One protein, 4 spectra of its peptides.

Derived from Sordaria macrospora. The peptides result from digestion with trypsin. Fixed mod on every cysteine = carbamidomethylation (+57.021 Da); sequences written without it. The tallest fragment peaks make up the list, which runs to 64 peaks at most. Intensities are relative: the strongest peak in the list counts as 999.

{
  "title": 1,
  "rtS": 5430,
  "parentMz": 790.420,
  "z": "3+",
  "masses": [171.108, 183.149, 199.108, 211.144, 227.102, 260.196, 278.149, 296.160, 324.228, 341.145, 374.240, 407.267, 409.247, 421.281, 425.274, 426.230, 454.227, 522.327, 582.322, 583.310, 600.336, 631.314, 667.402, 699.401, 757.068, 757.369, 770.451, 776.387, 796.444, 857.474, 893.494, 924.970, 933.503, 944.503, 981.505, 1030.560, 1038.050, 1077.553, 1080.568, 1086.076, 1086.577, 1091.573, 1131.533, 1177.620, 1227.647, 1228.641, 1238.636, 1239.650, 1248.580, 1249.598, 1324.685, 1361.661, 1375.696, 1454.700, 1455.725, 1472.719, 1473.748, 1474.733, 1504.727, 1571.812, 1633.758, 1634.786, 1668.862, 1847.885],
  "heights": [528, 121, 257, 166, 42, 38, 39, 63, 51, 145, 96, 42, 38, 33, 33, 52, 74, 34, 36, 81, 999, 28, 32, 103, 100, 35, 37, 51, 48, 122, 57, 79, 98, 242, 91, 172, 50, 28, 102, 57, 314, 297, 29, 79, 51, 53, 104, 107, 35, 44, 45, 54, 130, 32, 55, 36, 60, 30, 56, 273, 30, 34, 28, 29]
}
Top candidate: TPPLITLEEHFFSSAVPENLK
Estimated confidence: 99%
Ion assignments: int PL-CO at 183.149, b2 at 199.108, int PL at 211.144, int PE at 227.102, y2 at 260.196, b3-H2O at 278.149, b3 at 296.160, int PLI at 324.228, int PEN at 341.145, y3 at 374.240, b4 at 409.247, int PPLI at 421.281, int PLIT at 425.274, int PENL at 454.227, b5 at 522.327, y5-H2O at 582.322, y5-NH3 at 583.310, y5 at 600.336, int PLITLE at 667.402, y6 at 699.401, y7 at 770.451, y8 at 857.474, b17-H2O 2+ at 924.970, y9 at 944.503, y19-NH3 2+ at 1077.553, y19 2+ at 1086.076, y10 at 1091.573, y11 at 1238.636, y12 at 1375.696, y13 at 1504.727, y14 at 1633.758, y16 at 1847.885

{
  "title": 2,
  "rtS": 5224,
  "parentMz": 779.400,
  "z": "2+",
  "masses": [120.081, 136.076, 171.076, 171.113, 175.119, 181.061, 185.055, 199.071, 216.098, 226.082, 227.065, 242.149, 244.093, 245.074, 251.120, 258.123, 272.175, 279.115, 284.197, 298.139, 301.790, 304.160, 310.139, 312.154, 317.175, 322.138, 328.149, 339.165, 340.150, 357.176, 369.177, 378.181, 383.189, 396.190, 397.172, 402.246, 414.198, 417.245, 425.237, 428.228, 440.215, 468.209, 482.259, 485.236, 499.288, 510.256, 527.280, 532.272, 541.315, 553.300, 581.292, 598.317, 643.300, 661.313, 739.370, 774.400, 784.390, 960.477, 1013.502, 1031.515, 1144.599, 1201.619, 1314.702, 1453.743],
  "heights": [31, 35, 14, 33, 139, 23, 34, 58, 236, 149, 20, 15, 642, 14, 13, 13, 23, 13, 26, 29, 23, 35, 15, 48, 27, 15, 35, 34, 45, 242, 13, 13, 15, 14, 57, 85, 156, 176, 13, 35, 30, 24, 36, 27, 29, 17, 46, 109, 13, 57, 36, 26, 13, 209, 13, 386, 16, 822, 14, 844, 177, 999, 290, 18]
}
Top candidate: NEIGLAWIEDLER
Estimated confidence: 99%
Ion assignments: int IG at 171.113, y1 at 175.119, a2 at 216.098, b2-H2O at 226.082, b2-NH3 at 227.065, int GLA at 242.149, b2 at 244.093, int ED at 245.074, int AW at 258.123, int IGL at 284.197, y2 at 304.160, b3-H2O at 339.165, b3-NH3 at 340.150, b3 at 357.176, b4-H2O at 396.190, b4-NH3 at 397.172, b4 at 414.198, y3 at 417.245, int GLAW at 428.228, a5 at 499.288, b5-NH3 at 510.256, b5 at 527.280, y4 at 532.272, b6-NH3 at 581.292, b6 at 598.317, y5-H2O at 643.300, y5 at 661.313, y6 at 774.400, b7 at 784.390, y7 at 960.477, y8-H2O at 1013.502, y8 at 1031.515, y9 at 1144.599, y10 at 1201.619, y11 at 1314.702

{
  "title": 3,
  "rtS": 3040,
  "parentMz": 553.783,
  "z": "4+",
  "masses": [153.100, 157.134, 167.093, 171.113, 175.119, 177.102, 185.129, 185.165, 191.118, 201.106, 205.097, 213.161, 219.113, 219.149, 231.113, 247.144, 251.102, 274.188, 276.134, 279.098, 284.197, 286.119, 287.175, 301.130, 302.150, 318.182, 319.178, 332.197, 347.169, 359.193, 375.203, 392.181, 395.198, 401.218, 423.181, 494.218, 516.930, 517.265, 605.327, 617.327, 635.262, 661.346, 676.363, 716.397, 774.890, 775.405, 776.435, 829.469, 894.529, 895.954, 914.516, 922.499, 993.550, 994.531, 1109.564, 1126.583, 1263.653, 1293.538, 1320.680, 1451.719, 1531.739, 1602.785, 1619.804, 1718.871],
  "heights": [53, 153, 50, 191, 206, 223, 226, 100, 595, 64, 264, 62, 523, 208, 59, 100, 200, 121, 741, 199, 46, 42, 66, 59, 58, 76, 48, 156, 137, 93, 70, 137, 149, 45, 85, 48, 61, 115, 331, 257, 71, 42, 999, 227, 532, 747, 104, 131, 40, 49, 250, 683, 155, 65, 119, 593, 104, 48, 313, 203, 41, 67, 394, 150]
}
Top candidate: FAGFAVAPMGHPDQAAAELRR
Estimated confidence: 99%
Ion assignments: int AV at 171.113, y1 at 175.119, int GF-CO at 177.102, a2 at 191.118, b2-H2O at 201.106, int GF at 205.097, b2 at 219.113, b3 at 276.134, y4 2+ at 287.175, int FAV at 318.182, int AGFA at 347.169, int GFAV at 375.203, int PMGH at 423.181, y14 3+ at 516.930, y14 3+ M+1 at 517.265, int PMGHPD at 635.262, y14 2+ at 774.890, y8 at 914.516, y10-NH3 at 1109.564, y10 at 1126.583, y11 at 1263.653, y12 at 1320.680, y13 at 1451.719, y14-NH3 at 1531.739, y15-NH3 at 1602.785, y15 at 1619.804, y16 at 1718.871
Likely also present: IAFVASELTR (2+), giving b2 at 185.129, b3 at 332.197, y5 at 605.327, y6 at 676.363, y8 at 922.499

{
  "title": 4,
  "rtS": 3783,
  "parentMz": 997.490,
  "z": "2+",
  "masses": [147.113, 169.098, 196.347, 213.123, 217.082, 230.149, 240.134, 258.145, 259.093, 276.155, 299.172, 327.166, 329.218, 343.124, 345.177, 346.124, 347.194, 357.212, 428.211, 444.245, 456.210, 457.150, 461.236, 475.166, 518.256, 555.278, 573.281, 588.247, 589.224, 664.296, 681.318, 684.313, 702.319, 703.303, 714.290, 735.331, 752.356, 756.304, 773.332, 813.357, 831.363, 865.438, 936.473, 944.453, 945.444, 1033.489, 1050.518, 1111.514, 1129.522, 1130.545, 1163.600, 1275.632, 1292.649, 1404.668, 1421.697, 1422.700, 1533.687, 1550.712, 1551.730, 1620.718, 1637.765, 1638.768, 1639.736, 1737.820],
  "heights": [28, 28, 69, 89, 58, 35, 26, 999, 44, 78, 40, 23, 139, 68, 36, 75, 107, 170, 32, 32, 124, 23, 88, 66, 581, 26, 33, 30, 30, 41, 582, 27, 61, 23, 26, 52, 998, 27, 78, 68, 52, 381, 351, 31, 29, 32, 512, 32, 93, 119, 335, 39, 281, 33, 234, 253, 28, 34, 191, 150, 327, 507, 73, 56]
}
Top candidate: SGLVSEEELNAIAYGNAEK
Estimated confidence: 99%
Ion assignments: y1 at 147.113, int SE at 217.082, a3 at 230.149, b3-H2O at 240.134, b3 at 258.145, int EE at 259.093, y2 at 276.155, int LNA at 299.172, a4 at 329.218, int SEE at 346.124, y3 at 347.194, b4 at 357.212, int ELNA at 428.211, b5 at 444.245, y4 at 461.236, int SEEE at 475.166, y5 at 518.256, b6-H2O at 555.278, b6 at 573.281, y6-NH3 at 664.296, y6 at 681.318, b7-H2O at 684.313, b7 at 702.319, y7-NH3 at 735.331, y7 at 752.356, b8-H2O at 813.357, b8 at 831.363, y8 at 865.438, y9 at 936.473, b9 at 944.453, y18-NH3 2+ at 945.444, y10-NH3 at 1033.489, y10 at 1050.518, b11-H2O at 1111.514, b11 at 1129.522, y11 at 1163.600, y12-NH3 at 1275.632, y12 at 1292.649, y13-NH3 at 1404.668, y13 at 1421.697, y13 M+1 at 1422.700, y14-NH3 at 1533.687, y14 at 1550.712, y15-NH3 at 1620.718, y15 at 1637.765, y15 M+1 at 1638.768

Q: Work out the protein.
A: Amidohydrolase-related domain-containing protein (SMACR_07409, A0A8S8ZNG3).

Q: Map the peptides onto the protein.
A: TPPLITLEEHFFSSAVPENLK (2-22), FAGFAVAPMGHPDQAAAELRR (94-114), NEIGLAWIEDLER (287-299), SGLVSEEELNAIAYGNAEK (300-318).

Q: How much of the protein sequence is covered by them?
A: Covered residues: 74/327 (23%).